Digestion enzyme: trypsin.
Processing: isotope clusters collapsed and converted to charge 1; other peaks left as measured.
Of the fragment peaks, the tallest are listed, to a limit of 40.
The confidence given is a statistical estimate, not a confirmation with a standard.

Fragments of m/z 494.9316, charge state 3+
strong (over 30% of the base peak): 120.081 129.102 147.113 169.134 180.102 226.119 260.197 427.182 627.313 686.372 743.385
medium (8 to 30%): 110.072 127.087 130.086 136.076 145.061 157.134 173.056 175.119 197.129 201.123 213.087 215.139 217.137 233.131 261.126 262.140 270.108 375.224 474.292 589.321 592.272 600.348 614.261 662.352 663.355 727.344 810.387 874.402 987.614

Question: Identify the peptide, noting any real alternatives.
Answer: N(deam)GTKPQLGPDVDLK, very strong

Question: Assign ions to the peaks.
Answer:
- 129.102: y1-H2O
- 130.086: y1-NH3
- 145.061: a2
- 147.113: y1
- 173.056: b2
- 260.197: y2
- 270.108: GPD internal
- 375.224: y3
- 427.182: PDVD internal
- 474.292: y4
- 589.321: y5
- 627.313: b6
- 686.372: y6

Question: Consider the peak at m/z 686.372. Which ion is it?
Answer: m/z 686.372 is y6: the last 6 residues (PDVDLK), charge 1+.

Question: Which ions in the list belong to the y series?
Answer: y1, y2, y3, y4, y5 and y6.

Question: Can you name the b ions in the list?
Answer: b2 and b6.